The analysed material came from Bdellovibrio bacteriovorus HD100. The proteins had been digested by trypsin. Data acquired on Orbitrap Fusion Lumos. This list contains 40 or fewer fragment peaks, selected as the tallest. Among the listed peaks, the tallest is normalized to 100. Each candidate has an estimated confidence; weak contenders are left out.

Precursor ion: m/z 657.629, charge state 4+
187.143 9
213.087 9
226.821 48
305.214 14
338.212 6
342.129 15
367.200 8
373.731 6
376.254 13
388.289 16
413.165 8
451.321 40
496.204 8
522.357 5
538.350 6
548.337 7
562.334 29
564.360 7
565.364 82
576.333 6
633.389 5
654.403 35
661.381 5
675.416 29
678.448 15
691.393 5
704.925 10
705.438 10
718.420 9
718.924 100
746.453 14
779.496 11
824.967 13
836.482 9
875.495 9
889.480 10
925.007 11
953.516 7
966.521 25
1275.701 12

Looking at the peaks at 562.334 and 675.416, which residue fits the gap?
Measured gap 113.082 versus residue mass 113.084: a match to leucine or isoleucine (L/I).

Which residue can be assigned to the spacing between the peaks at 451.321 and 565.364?
The gap equals 114.043 and corresponds to asparagine (N), which has a residue mass of 114.043.

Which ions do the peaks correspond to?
{"y1": 451.321, "y2": 565.364, "y3": 678.448, "y4": 779.496, "b1": 376.254, "b2": 562.334, "b3": 675.416, "b4": 746.453, "b5": 875.495, "b6^2": 654.403, "b7^2": 718.924, "b9^2": 824.967, "b10^2": 889.480, "b11^2": 925.007, "y2-NH3": 548.337, "b12-H2O^2": 966.521, "PD internal": 213.087, "EPD internal": 342.129, "PDEA internal": 413.165, "AEK(tmtpro) internal": 633.389, "EK(tmtpro)E internal": 691.393, "tag ion": 305.214}

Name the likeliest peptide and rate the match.
(tmtpro)-AWLAEK(tmtpro)EPDEATINK(tmtpro) - firm

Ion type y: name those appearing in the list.
y1, y2, y3 and y4.

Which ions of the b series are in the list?
b1, b2, b3, b4, b5, b6, b7, b9, b10 and b11.

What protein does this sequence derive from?
STAS/SEC14 domain-containing protein (Bd0310, Q6MQZ1), residues 135 to 149.

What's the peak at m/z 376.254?
The signal at m/z 376.254 is annotated b1: the first residue (A), charge 1+.